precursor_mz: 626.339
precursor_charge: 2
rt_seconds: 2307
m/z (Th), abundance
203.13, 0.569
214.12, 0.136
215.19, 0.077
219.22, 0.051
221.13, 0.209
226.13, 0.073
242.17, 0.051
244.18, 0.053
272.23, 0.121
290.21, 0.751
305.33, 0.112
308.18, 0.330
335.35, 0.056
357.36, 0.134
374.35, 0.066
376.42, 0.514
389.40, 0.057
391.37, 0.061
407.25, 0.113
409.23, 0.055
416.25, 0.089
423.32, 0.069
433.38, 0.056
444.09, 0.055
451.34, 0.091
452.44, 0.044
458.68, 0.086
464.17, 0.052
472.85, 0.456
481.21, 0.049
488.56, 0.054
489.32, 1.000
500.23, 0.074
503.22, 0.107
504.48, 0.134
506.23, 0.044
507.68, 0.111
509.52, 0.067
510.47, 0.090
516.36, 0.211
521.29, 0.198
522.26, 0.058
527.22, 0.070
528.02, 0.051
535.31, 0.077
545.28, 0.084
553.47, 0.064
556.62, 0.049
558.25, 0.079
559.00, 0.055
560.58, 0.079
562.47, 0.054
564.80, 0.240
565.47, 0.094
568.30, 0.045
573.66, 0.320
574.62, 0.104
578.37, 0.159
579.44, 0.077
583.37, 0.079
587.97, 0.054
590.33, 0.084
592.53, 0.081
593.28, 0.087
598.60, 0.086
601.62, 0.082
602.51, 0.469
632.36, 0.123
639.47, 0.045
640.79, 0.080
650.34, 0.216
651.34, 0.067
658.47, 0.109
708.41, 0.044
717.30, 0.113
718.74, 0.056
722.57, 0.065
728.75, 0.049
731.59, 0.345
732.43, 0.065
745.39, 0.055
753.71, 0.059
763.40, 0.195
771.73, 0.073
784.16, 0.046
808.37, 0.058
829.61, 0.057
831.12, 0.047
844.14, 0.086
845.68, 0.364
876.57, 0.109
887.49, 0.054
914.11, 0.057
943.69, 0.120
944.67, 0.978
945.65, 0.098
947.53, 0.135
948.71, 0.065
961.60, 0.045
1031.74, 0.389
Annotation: {"203.13": "y2-H2O", "221.13": "y2", "290.21": "y3-H2O", "308.18": "y3", "376.42": "b1", "407.25": "y4", "489.32": "b2", "521.29": "y5", "522.26": "y5 iso1", "602.51": "b3", "632.36": "y6-H2O", "650.34": "y6", "651.34": "y6 iso1", "731.59": "b4", "732.43": "b4 iso1", "745.39": "y7-H2O", "763.40": "y7", "845.68": "b5", "876.57": "y8", "944.67": "b6", "945.65": "b6 iso1", "1031.74": "b7"}
Putative peptide: [iTRAQ8plex]-ALIENVSDS
Estimated confidence: 99%
Formula: C46[13C]7H90N13[15N]O20; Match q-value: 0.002; Measured neutral mass: 1250.663 Da; Residues whose order the peaks leave open: D8-S9

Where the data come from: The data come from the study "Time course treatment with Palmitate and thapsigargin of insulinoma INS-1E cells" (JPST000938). Species sampled: Rattus rattus. Sample details: material: INS-1E insulinoma cells; strain: INS-1E. Digestion enzyme: trypsin. Fragment spectra were generated by CID and measured on LTQ Orbitrap Velos. Fragment tolerance: 0.5 m/z.